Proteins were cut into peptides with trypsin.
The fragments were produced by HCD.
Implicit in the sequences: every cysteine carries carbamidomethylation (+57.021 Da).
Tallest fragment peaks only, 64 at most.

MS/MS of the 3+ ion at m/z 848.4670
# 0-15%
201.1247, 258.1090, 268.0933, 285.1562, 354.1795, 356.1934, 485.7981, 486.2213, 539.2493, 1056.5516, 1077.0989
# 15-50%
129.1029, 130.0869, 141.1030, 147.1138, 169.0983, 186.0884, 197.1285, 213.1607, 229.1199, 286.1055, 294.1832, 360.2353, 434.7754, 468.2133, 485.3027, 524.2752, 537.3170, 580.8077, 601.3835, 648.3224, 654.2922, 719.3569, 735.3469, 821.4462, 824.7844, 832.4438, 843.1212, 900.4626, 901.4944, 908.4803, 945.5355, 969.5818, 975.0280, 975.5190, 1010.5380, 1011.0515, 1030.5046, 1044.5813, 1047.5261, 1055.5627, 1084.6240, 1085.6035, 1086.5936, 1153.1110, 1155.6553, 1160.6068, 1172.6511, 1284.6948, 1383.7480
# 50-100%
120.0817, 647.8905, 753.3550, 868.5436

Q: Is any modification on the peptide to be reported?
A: Affirmative: acetylation on the N-terminus.

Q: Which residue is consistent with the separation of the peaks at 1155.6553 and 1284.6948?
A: Here the gap is 129.0395, a match for glutamate (E) with its residue mass of 129.0426.

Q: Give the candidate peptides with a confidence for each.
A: (ac)-APANKAFTGFIVEADTPGIQIGRK
Certainty: secure

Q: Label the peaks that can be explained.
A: y1 at 147.1138 | y3 at 360.2353 | y5 at 601.3835 | y8 at 868.5436 | y8^2+ at 434.7754 | y9 at 969.5818 | y9^2+ at 485.3027 | y10 at 1084.6240 | y11 at 1155.6553 | y12 at 1284.6948 | y13 at 1383.7480 | y17^2+ at 901.4944 | y18^2+ at 975.0280 | y19^2+ at 1010.5380 | b5 at 524.2752 | b9 at 900.4626 | b10 at 1047.5261 | b11 at 1160.6068 | b11^2+ at 580.8077 | y1-H2O at 129.1029 | y1-NH3 at 130.0869 | b10-NH3 at 1030.5046 | internal-PA-CO at 141.1030 | internal-PA at 169.0983 | internal-AN at 186.0884 | internal-VE-CO at 201.1247 | internal-IV at 213.1607 | internal-VE at 229.1199 | imm. F at 120.0817